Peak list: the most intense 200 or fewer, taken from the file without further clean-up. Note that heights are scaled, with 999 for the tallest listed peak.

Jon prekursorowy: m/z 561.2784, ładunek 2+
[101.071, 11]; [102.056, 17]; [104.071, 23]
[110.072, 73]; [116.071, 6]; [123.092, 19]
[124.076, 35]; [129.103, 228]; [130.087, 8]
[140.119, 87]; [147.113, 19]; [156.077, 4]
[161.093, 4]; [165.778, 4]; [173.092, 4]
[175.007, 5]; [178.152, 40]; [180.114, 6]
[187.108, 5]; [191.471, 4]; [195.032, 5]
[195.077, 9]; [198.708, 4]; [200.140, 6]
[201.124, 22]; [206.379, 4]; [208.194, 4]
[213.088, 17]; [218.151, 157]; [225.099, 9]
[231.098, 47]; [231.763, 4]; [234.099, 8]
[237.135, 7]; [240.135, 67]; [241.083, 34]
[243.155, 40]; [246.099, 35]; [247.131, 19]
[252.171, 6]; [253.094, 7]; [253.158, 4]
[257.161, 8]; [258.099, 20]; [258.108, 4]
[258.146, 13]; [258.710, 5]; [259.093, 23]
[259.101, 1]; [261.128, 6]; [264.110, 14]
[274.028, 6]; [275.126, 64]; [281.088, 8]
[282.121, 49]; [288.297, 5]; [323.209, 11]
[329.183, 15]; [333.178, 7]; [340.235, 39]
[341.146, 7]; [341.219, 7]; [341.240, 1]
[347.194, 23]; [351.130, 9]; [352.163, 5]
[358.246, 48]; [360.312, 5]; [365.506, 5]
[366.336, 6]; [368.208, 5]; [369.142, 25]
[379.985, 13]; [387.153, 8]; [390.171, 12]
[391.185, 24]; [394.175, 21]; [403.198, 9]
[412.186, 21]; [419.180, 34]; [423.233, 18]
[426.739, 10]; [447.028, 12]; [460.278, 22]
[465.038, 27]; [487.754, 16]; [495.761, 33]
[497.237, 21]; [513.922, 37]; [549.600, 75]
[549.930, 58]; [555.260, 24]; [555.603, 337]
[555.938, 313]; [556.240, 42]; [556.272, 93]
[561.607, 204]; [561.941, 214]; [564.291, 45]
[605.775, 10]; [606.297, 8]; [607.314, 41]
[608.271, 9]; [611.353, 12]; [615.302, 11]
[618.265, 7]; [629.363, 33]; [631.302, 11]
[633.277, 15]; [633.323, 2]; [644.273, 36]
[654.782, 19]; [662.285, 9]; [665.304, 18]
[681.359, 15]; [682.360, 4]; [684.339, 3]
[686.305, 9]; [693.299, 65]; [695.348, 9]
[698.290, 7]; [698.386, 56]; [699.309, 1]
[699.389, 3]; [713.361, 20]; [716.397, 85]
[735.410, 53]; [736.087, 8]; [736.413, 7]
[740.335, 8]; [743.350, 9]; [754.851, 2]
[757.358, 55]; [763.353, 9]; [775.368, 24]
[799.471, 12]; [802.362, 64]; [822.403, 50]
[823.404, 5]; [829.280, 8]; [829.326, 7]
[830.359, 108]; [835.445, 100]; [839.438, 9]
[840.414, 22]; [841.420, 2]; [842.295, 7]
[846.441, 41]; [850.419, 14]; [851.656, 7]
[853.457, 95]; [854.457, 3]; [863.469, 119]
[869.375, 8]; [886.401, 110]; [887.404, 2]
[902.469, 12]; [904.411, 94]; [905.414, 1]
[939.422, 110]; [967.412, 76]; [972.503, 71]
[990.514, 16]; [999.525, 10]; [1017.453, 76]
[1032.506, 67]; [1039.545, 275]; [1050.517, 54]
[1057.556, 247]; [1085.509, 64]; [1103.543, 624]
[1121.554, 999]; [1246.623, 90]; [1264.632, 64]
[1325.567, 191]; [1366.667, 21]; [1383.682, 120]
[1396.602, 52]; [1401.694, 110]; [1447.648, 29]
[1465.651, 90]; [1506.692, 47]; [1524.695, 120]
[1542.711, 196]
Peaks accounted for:
218.151,y2
347.194,y3
460.278,y4
607.314,y5
735.410,y6
368.208,y6++
863.469,y7
259.093,b2
387.153,b3
662.285,b5
775.368,b6
904.411,b7
1032.506,b8
200.140,y2-H2O
201.124,y2-NH3
329.183,y3-H2O
799.471,y7-CH4SO
846.441,y7-NH3
423.233,y7-H2O++
487.754,y8-H2O++
241.083,b2-H2O
369.142,b3-H2O
497.237,b4-H2O
644.273,b5-H2O
757.358,b6-H2O
840.414,b7-CH4SO
886.401,b7-H2O
102.056,a1
231.098,a2
1121.554,precursor
101.071,immonium Q
736.413,y6 isotope
841.420,b7-CH4SO isotope
887.404,b7-H2O isotope
905.414,b7 isotope
Putative peptide: EEQKM[Oxidation]IEKA (strong, 90%)
PTMs: oxidation on M5
Chemical formula: C46H80N12O18S
Share of listed intensity explained: 25%
Backbone bonds with an ion: 7 of 8
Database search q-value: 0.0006
Residues whose order the peaks leave open: none

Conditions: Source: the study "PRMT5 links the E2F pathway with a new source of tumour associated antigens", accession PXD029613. Species: Homo sapiens. Immunopeptidomics of HLA class I peptides from HCT116 colon cancer cells treated with the PRMT5 inhibitor T1-44 or DMSO vehicle. The aim is to find retained-intron-derived peptides presented on MHC class I after PRMT5 inhibition. Sample conditions: strain: HCT116; material: colon cancer cells. A protease was not used on the sample before the peptides were measured. MS/MS acquired on Orbitrap Fusion Lumos.